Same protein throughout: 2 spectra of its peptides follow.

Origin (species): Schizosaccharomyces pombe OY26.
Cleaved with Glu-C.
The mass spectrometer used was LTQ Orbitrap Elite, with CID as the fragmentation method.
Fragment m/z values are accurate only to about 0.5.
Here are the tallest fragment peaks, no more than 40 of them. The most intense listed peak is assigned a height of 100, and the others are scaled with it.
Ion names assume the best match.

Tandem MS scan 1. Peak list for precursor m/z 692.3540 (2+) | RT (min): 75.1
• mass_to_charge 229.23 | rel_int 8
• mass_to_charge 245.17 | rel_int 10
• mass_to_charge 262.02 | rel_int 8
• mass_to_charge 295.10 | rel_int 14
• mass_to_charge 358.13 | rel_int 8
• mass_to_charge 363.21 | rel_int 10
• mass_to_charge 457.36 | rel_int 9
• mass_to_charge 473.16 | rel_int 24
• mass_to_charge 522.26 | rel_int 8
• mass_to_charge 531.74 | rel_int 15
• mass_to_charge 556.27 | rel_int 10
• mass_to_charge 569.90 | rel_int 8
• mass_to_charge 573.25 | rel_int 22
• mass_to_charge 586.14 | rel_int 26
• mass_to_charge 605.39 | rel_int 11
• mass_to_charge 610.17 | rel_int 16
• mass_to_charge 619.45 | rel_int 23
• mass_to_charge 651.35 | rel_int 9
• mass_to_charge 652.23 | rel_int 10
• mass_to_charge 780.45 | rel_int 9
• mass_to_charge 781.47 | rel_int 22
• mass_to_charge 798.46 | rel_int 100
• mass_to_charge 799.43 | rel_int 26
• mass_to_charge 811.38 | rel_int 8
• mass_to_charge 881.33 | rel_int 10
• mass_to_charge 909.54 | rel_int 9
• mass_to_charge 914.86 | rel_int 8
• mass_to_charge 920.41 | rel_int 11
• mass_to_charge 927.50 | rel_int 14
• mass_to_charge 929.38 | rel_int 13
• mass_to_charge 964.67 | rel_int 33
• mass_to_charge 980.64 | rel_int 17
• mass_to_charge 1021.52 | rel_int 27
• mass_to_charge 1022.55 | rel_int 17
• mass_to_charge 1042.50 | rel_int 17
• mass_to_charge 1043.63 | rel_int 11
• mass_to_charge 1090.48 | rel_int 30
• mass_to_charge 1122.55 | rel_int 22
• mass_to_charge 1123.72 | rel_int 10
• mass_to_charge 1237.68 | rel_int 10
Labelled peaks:
ion	m/z
b2+	229.23
y2+	262.02
y3+	363.21
y9++	522.26
y5-NH3+	556.27
y5+	573.25
b5+	586.14
y7+	798.46
y7+ iso1	799.43
b7+	811.38
y8+	927.50
b9+	1021.52
b9+ iso1	1022.55
y9+	1042.50
y9+ iso1	1043.63
b10+	1122.55
b10+ iso1	1123.72
Putative peptide: IDIDEPKPITNE
ID confidence: 99%
Other possibilities: none close

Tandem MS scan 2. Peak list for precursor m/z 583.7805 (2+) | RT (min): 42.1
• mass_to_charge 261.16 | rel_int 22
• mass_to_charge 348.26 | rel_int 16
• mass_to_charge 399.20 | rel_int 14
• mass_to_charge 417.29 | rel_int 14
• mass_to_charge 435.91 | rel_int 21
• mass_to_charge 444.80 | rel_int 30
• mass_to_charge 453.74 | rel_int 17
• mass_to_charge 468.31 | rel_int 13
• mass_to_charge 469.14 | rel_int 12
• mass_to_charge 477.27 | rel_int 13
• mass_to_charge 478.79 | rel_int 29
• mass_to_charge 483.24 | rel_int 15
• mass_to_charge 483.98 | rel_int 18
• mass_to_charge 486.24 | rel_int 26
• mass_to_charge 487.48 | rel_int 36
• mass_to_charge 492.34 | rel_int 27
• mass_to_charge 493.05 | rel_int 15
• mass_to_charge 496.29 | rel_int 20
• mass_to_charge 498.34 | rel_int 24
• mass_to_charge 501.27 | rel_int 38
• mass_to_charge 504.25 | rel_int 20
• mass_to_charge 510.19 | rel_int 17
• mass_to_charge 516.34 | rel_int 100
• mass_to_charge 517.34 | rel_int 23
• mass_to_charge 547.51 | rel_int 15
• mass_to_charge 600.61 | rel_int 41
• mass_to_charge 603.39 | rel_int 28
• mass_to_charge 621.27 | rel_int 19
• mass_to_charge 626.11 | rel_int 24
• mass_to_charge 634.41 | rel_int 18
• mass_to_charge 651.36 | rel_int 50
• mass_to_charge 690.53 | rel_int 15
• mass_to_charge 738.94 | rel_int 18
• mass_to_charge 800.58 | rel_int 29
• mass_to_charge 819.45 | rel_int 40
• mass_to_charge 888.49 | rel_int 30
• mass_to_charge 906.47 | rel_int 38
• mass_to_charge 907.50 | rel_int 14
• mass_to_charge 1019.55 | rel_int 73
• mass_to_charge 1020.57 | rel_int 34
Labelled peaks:
ion	m/z
y2+	261.16
y3+	348.26
b4-H2O+	399.20
b4+	417.29
y4+	477.27
b5-H2O+	498.34
b5+	516.34
b5+ iso1	517.34
b6+	603.39
y6+	651.36
b7+	690.53
b8+	819.45
b9-H2O+	888.49
b9+	906.47
b9+ iso1	907.50
b10+	1019.55
b10+ iso1	1020.57
Putative peptide: KNSSVSSESLE
ID confidence: 99%
Other possibilities: none close

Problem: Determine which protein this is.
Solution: Sulfite reductase [NADPH] subunit beta (sir1, Q1K9C2).

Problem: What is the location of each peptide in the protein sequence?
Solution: KNSSVSSESLE (465-475), IDIDEPKPITNE (886-897).

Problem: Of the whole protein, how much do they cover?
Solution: The coverage comes to 23 of 1473 residues, or 2%.